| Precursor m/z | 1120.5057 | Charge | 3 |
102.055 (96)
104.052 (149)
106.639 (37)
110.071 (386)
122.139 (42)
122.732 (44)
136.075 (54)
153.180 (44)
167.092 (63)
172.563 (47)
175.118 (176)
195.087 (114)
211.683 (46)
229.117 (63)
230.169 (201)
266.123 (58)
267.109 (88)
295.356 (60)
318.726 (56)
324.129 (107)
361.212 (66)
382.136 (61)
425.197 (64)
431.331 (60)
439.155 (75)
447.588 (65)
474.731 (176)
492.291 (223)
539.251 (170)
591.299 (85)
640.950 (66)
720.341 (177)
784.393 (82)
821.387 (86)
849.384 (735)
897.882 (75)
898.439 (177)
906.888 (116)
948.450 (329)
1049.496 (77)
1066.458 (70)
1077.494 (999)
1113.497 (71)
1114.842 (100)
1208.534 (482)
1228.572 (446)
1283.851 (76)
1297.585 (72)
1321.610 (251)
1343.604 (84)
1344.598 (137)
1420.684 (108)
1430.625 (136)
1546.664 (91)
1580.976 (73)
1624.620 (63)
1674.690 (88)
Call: (+229.16)-MTEEEVEMLVAGHEDSN(+0.98)GC(+57.02)INYEAFVR, 0.99
Elemental formula: C139[13C]4H220N35[15N]O51S3; Calculated monoisotopic mass: 3358.4995 Da; Precursor mass error: -1.3 ppm; Bond coverage: 17 of 26; Taxon: Felis catus; Neutral mass: 3358.495 Da; Residues whose order the peaks leave open: T2-E3, A11-H13, E14-D15, G18-I20, Y22-E23, A24-V26
Fragment assignments: y1+ +R = 175.118, y4+ +AFV = 492.291, y6+ +YE = 784.393, y7+ +N = 898.439, y10+ +GC(+57.02)I = 1228.572, y11+ +N(+0.98) = 1343.604, y12+ +S = 1430.625, y14+ +ED = 1674.690, b1+ +(+229.16)-M = 361.212, b3+ +TE = 591.299, b4+ +E = 720.341, b5+ +E = 849.384, b6+ +V = 948.450, b7+ +E = 1077.494, b8+ +M = 1208.534, b9+ +L = 1321.610, b10+ +V = 1420.684, b17++ = 1066.458, a5+ = 821.387, a7+ = 1049.496, int GH-CO = 167.092, int GH = 195.087, int EV = 229.117, int AGH = 266.123, int HE = 267.109, int GHE = 324.129, int HED = 382.136, int GHED = 439.155, immonium E = 102.055, immonium M = 104.052, immonium H = 110.071, immonium Y = 136.075, whole tag = 230.169, y11+ 13C = 1344.598

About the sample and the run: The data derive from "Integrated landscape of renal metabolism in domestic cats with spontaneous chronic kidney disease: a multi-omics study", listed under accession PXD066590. Material from Felis catus was analysed. The sample: material: kidney cortex. Peptides were produced with trypsin as the protease. Instrument = Orbitrap Fusion Lumos.